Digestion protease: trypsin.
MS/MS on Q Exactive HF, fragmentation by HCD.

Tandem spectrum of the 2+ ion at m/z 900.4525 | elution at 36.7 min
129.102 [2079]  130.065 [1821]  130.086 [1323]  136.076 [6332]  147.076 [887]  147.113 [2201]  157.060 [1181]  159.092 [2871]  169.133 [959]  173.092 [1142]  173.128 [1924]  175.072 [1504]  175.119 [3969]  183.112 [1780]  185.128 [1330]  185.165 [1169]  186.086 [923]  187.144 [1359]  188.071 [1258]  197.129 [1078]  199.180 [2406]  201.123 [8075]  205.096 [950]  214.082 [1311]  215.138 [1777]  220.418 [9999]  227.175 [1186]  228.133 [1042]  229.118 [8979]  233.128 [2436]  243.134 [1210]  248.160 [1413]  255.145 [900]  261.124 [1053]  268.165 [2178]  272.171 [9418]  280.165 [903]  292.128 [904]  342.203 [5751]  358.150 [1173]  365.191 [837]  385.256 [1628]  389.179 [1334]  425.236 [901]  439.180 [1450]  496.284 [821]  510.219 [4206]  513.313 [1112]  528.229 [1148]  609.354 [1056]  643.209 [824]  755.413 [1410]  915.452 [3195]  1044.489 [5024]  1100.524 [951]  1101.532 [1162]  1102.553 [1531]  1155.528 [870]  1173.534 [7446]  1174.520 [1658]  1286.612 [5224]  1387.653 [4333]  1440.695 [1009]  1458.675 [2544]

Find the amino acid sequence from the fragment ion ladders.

Precursor m/z 900.4525 at 2+ works out to 1798.890 Da neutral mass.

y ions: C-terminus first, starting mass water plus a proton (19.018):
y1 175.119: +156.101 = R
y2 272.171: +97.052 = P
y3 385.256: +113.085 = L/I
y4 513.313: +128.057 = Q
y6 755.413: +242.100 = a gap, perhaps N + Q
y7 915.452: +160.039 = C(+57.02)
y8 1044.489: +129.037 = E
y9 1173.534: +129.045 = E
y10 1286.612: +113.078 = L/I
y11 1387.653: +101.041 = T
Subtract the last y ion from the whole peptide (MH+): 412.24 = a stretch of undetermined residues

b ladder, read from the N-terminal end, beginning with a proton (1.007):
b2 229.118: +228.111 = a gap, perhaps D + L/I, or E + V, or M + P
b3 342.203: +113.085 = L/I

b 342.203 plus y 1387.653 differs from the neutral mass plus two protons by 71.05 = A

Reading, N- to C-terminus: {228.111}LATLEEC(cam){242.100}QLPR (unresolved stretches are given as masses). Leu and Ile weigh the same, so both are written L.

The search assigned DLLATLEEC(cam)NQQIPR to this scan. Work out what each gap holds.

228.111 = DL (calculated 228.111)
242.100 = NQ (calculated 242.102)
Its calculated mass is 1798.888 Da, and the precursor gives 1798.890.

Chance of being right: 99%
Explained peaks:
internal-AT 173.092
y1 175.119
internal-LA 185.128
internal-TL-CO 187.144
internal-TL-H2O 197.129
internal-LL-CO 199.180
a2 201.123
internal-TL 215.138
internal-LL 227.175
b2 229.118
internal-LE 243.134
y2-NH3 255.145
y2 272.171
b3 342.203
y3 385.256
y4 513.313
b6-H2O 609.354
y6 755.413
y7 915.452
y8 1044.489
y9-H2O 1155.528
y9 1173.534
y10 1286.612
y11 1387.653
y12-H2O 1440.695